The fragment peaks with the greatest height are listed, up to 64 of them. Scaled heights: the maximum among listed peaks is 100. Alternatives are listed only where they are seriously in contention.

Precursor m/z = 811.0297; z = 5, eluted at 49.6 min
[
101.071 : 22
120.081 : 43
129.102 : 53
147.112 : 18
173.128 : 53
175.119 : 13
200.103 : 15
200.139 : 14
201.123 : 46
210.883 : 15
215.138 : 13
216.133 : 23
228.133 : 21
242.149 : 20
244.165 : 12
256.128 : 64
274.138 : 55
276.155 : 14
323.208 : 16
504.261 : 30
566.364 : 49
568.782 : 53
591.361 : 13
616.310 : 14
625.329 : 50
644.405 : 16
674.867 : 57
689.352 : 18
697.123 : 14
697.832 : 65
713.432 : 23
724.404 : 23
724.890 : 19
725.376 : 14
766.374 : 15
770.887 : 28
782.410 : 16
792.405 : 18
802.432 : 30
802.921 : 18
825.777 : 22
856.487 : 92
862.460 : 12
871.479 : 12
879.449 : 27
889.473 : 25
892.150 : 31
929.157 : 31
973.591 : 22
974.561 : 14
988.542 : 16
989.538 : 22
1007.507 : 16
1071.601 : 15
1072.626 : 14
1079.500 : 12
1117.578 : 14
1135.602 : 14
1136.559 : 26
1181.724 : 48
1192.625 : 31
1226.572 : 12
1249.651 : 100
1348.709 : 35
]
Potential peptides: unassigned

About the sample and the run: Species sampled: Mus musculus. Recorded for this sample: material: primary hepatocytes; genotype: overexpression of human CHCHD2 (adenovirus); extract: co-immunoprecipitation eluate. The sample was digested using trypsin. The instrument was Q Exactive HF.